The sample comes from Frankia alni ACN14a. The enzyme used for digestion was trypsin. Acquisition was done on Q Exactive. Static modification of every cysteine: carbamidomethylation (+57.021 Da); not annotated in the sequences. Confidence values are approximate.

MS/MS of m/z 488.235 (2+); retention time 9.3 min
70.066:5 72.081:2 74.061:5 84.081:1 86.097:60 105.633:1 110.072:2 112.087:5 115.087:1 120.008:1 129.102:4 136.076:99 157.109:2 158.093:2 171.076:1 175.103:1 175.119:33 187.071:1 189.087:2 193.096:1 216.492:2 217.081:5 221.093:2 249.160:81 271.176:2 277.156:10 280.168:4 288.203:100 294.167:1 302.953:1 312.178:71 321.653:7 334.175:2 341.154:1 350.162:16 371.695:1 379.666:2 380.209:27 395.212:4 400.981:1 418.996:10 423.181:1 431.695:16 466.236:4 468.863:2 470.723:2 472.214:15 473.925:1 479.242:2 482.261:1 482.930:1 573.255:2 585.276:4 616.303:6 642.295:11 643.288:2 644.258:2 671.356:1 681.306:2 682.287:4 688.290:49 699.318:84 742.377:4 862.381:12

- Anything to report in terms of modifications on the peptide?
  Negative.

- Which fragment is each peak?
  175.119 -> y1, 312.178 -> y2, 585.276 -> y5, 642.295 -> y6, 321.653 -> y6²⁺, 699.318 -> y7, 350.162 -> y7²⁺, 862.381 -> y8, 431.695 -> y8²⁺, 277.156 -> b2, 334.175 -> b3, 157.109 -> y1-H2O, 158.093 -> y1-NH3, 294.167 -> y2-H2O, 681.306 -> y7-H2O, 682.287 -> y7-NH3, 341.154 -> y7-H2O²⁺, 423.181 -> y8-NH3²⁺, 249.160 -> a2, 189.087 -> internal TD-CO, 193.096 -> internal YG-CO, 217.081 -> internal TD, 221.093 -> internal YG, 74.061 -> imm. T, 86.097 -> imm. L/I, 110.072 -> imm. H, 112.087 -> imm. R-NH3, 136.076 -> imm. Y

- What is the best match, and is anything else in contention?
  LYGGGTDHR
Confidence: 99%

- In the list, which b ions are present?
  b2 and b3.

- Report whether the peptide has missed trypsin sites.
  Zero missed sites.

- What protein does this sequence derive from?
  glycogen phosphorylase (glgP, Q0RDG0), residues 240 to 248.

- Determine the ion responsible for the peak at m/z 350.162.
  What appears at m/z 350.162 is y7²⁺, namely the last 7 residues (GGGTDHR), charge 2+.